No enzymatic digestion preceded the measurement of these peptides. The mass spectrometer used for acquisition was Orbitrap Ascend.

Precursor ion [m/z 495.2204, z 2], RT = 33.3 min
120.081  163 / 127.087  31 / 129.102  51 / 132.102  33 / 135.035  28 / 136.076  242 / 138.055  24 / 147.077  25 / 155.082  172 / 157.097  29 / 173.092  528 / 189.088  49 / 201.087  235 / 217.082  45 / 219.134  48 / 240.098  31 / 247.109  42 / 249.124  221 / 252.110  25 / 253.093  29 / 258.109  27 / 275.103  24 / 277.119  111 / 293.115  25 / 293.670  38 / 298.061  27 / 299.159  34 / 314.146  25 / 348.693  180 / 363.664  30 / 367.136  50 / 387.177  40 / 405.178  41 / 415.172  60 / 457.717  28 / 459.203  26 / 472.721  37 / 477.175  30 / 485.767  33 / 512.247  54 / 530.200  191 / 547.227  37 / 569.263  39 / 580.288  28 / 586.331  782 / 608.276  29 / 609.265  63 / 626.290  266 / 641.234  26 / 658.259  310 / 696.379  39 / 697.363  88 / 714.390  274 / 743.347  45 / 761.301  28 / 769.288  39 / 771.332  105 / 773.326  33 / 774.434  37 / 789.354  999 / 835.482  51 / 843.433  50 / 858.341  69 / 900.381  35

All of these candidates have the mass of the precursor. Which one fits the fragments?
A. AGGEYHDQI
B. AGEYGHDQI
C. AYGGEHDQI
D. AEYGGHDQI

It is D, AEYGGHDQI. Looking at matched b and y ions, we get 3 for A, 5 for B, 3 for C and 7 for D.

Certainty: 99%
Ion assignments: 132.10 = y_1 | 136.08 = Y immonium | 173.09 = a_2 | 201.09 = b_2 | 252.11 = int(GGH) | 253.09 = int(HD) | 275.10 = int(EY-H2O) | 293.12 = int(EY) | 367.14 = int(GGHD) | 415.17 = int(YGGH) | 512.25 = y_4 | 569.26 = y_5 | 608.28 = y_6-H2O | 609.27 = y_6-NH3 | 626.29 = y_6 | 789.35 = y_7 | 858.34 = b_8 | 900.38 = y_8-H2O